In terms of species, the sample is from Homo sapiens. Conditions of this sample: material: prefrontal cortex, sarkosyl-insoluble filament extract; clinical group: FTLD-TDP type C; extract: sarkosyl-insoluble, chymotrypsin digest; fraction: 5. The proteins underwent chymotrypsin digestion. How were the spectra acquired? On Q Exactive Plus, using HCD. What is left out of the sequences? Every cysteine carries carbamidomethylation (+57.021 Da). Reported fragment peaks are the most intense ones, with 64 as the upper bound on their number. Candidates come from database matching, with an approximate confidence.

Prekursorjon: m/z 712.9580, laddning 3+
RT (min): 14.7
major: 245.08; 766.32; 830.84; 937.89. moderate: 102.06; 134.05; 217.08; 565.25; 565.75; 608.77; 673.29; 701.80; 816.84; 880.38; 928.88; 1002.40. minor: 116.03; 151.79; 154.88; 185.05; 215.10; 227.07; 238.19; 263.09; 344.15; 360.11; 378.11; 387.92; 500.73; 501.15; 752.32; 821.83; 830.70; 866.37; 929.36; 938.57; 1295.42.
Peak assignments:
134.05 y1 +D
263.09 y2 +E
378.11 y3 +D
500.73 b11++
565.25 b12++ +E
608.77 b13++ +S
673.29 b14++ +E
701.80 b15++ +G
766.32 b16++ +E
830.84 b17++ +E
880.38 b18++ +V
937.89 b19++ +D
1002.40 b20++ +E
116.03 y1-H2O
245.08 y2-H2O
360.11 y3-H2O
821.83 b17-H2O++
928.88 b19-H2O++
102.06 a1
215.10 int(VD)
217.08 int(ES)
344.15 int(EVD)
565.75 b12++ isotope
Sequence: ERRGGGSGGGEESEGEEVDED (firm)
Mods: none; Elemental formula: C80H125N27O42; Intensity explained: 87%; Order taken from the database: E1-E11